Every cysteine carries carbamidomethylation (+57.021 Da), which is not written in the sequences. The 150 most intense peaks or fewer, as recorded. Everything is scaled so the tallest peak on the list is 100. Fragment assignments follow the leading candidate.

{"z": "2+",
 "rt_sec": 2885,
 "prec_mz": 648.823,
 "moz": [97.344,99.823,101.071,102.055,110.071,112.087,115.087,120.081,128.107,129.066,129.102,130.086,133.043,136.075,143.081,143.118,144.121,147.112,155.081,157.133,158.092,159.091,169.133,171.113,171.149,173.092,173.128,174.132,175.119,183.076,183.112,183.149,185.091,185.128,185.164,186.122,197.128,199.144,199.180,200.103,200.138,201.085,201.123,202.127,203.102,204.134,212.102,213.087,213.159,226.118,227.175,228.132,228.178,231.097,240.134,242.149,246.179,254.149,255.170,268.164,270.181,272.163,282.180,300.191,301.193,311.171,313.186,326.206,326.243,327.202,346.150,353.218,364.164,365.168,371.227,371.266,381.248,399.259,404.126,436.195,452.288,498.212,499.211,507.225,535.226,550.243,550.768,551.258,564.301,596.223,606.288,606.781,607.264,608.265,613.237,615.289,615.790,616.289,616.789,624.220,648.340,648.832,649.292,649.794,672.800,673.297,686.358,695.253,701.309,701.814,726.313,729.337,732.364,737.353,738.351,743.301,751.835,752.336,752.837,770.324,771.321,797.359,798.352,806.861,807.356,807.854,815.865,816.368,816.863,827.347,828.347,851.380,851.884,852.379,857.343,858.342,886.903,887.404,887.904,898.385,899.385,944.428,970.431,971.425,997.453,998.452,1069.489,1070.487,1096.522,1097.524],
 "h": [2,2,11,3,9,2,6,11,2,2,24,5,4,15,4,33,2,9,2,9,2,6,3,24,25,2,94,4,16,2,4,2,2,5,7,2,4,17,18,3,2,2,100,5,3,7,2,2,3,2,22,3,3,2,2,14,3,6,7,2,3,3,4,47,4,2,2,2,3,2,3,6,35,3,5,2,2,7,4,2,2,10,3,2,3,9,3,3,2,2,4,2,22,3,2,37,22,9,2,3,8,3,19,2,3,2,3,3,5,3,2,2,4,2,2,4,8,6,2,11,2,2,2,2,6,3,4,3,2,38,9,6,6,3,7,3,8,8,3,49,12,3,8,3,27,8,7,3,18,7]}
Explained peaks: [(201.123, "b2"), (173.128, "a2"), (898.385, "y8"), (300.191, "b3"), (827.347, "y7"), (364.164, "y3"), (143.118, "int. VA-CO"), (997.453, "y9"), (171.149, "int. VV-CO"), (129.102, "y1-H2O"), (171.113, "int. VA"), (607.264, "y5"), (1096.522, "y10"), (199.144, "int. VV"), (136.075, "immonium Y"), (899.385, "y8 isotope"), (101.071, "int. AG-CO"), (770.324, "y6"), (147.112, "y1"), (550.243, "y4"), (828.347, "y7 isotope"), (998.452, "y9 isotope"), (204.134, "y2"), (1097.524, "y10 isotope"), (399.259, "b4"), (159.091, "immonium W"), (202.127, "b2 isotope"), (130.086, "y1-NH3"), (301.193, "b3 isotope"), (133.043, "immonium C(cam)"), (174.132, "a2 isotope"), (282.180, "b3-H2O"), (183.112, "b2-H2O"), (270.181, "int. VVA"), (608.265, "y5 isotope"), (365.168, "y3 isotope"), (228.132, "int. VAG"), (452.288, "b5-H2O"), (771.321, "y6 isotope"), (186.122, "y2-H2O"), (381.248, "b4-H2O"), (371.266, "a4"), (144.121, "int. VA-CO isotope"), (129.066, "int. AG"), (327.202, "int. VVAG")]
Peptide candidates:
1. TVVVAGYGWCGK	99%
Modifications: only the fixed ones; Molecular formula: C59H89N15O16S; Monoisotopic mass: 1295.6332 Da; Share of listed intensity explained: 59%; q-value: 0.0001; Measured neutral mass: 1295.631 Da; Stretches of unproven order: T1-V2

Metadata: The sample comes from Moorella thermoacetica ATCC 39073. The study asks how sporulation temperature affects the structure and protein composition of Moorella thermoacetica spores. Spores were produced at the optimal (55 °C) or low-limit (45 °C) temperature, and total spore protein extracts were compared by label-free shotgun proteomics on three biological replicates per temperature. Sample conditions: strain: ATCC 39073; material: spores; treatment: sporulation at 55 °C; medium: meat liver agar; extract: total spore protein extract. Digested with trypsin. Measured on Exactive Plus (HCD).